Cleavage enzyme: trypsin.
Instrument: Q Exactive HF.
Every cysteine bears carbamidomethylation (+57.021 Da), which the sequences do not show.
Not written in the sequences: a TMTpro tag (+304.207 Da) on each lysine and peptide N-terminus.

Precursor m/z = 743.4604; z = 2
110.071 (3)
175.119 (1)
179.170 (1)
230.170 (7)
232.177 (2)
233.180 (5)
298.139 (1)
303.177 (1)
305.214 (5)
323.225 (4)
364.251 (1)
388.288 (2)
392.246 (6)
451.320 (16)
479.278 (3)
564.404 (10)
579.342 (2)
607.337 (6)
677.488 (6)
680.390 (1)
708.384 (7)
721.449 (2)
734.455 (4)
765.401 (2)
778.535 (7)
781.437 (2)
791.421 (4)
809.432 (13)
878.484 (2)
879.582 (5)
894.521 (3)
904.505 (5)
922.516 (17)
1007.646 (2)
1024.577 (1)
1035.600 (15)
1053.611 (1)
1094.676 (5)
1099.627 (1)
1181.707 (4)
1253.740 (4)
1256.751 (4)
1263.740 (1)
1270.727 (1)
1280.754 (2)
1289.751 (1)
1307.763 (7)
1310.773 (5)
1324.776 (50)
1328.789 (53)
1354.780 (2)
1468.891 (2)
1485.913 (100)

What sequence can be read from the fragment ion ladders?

The precursor at m/z 743.4604, charge 2+, has a neutral mass of 1484.906 Da.

Take water plus a proton (19.018) as the start and read the y series from the C-terminus:
y1 451.320: +432.302 = K(+304.21)
y2 564.404: +113.084 = L/I
y3 677.488: +113.084 = L/I
y4 778.535: +101.047 = T
y5 879.582: +101.047 = T
y6 1007.646: +128.064 = Q
y7 1094.676: +87.030 = S
Subtracting the last y ion from MH+: 391.24 = S with the terminal +304.21

Reading from the N-terminal end, the b series starts at a proton (1.007):
b1 392.246: +391.239 = S with the terminal +304.21
b2 479.278: +87.032 = S
b3 607.337: +128.059 = Q
b4 708.384: +101.047 = T
b5 809.432: +101.048 = T
b6 922.516: +113.084 = L/I
b7 1035.600: +113.084 = L/I
Subtract the last b ion from the whole peptide (MH+, less water): 432.30 = K(+304.21)

The matched sequence, SSQTTLLK, has a theoretical mass of 1484.906 Da. The steps do not tell L from I, so the letters chosen there are not shown by the ladders.

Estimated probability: 99%
Matched peaks:
parent	1485.913
b6	922.516
y1	451.320
b7	1035.600
b5	809.432
y2	564.404
y4	778.535
b4	708.384
y3	677.488
b3	607.337
b1	392.246
y5	879.582
cleaved tag	305.214
b6-H2O	904.505
y7	1094.676
parent-H2O^2	734.455
b5-H2O	791.421
a6	894.521
b2	479.278
a3	579.342
a5	781.437
y6	1007.646
a4	680.390
a1	364.251